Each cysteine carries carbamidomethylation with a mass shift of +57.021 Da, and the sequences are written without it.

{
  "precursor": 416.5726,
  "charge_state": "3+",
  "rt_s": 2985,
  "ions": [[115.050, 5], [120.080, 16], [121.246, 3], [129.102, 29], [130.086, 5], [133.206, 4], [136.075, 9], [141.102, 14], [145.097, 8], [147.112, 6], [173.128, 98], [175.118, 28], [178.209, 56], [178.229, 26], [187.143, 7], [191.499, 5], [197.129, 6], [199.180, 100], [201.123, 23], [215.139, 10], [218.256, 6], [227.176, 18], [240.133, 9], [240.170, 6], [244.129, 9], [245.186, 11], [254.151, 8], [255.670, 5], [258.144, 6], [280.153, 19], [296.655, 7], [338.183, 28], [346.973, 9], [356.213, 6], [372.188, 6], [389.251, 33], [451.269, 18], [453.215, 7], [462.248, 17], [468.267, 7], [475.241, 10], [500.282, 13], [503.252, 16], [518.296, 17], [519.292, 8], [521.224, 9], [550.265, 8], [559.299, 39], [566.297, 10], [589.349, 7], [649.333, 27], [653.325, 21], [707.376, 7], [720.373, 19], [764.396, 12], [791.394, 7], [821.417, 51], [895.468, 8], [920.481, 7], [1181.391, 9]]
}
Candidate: LITVTAMEK[GG]K
Reliability: confident
Calculated monoisotopic mass: 1246.6955 Da
Mass error: +0.4 ppm
Cleavages seen: 8 of 9
Source protein: GATOR1 complex protein NPRL2 (NPRL2, Q8WTW4)
Residues: 54-63
Neutral mass: 1246.696 Da
Order taken from the database: none
Peak assignments: y1-18 129.10; y1-17 130.09; y1 147.11; a2 199.18; b2 227.18; y2 389.25; y3-18 500.28; y3 518.30; y9-17^2 559.30; y4 649.33; y5 720.37; y6 821.42; y7 920.48

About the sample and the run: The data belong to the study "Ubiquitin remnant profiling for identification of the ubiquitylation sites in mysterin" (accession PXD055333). The sample comes from Homo sapiens. The sample: strain: HEK293T; material: cells; genotype: mysterin wild type overexpression; extract: K-ε-GG ubiquitin remnant peptide enrichment. Proteins were cut into peptides with trypsin. The instrument was Orbitrap Fusion Lumos, and the fragmentation method was HCD.